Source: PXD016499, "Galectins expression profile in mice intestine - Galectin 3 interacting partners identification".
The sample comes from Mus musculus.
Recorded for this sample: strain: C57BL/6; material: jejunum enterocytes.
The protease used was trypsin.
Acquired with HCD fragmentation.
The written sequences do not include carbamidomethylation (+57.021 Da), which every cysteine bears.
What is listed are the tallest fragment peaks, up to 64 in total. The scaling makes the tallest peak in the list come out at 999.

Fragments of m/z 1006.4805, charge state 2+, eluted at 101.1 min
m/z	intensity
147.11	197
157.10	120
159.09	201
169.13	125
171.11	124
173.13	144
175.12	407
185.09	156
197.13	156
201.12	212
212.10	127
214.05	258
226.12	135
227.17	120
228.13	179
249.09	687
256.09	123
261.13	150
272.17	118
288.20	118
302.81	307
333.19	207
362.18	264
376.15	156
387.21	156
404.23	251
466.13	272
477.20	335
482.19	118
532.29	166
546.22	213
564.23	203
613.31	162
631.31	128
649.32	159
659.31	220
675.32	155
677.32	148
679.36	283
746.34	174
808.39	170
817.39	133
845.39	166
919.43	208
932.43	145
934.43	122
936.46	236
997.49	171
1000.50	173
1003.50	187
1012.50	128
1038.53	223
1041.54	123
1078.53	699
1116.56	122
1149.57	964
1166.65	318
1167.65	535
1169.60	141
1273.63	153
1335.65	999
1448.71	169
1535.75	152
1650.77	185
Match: TM(ox)LDSLWAAAQEFQAWK
Probability correct: 99%
PTMs: oxidation on M2
Molecular formula: C92H134N22O27S
Calculated monoisotopic mass: 2010.9509 Da
Bond coverage: 14 of 16
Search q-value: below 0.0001
Organism: Mus musculus
Explained peaks: y1 147.11; imm. W 159.09; int SL-CO 173.13; b2-CH4SO 185.09; int SL 201.12; b2 249.09; int M(ox)L 261.13; y2 333.19; b3 362.18; int M(ox)LD 376.15; y3-NH3 387.21; y3 404.23; b4 477.20; y4 532.29; b5-H2O 546.22; b5 564.23; b6-CH4SO 613.31; a6 649.32; b6-H2O 659.31; b6 677.32; y5 679.36; y6 808.39; y14-NH3++ 817.39; b7-H2O 845.39; y7-NH3 919.43; b8 934.43; y7 936.46; p-H2O++ 997.49; y9 1078.53; y10 1149.57; y11 1335.65; y12 1448.71; y13 1535.75; y14 1650.77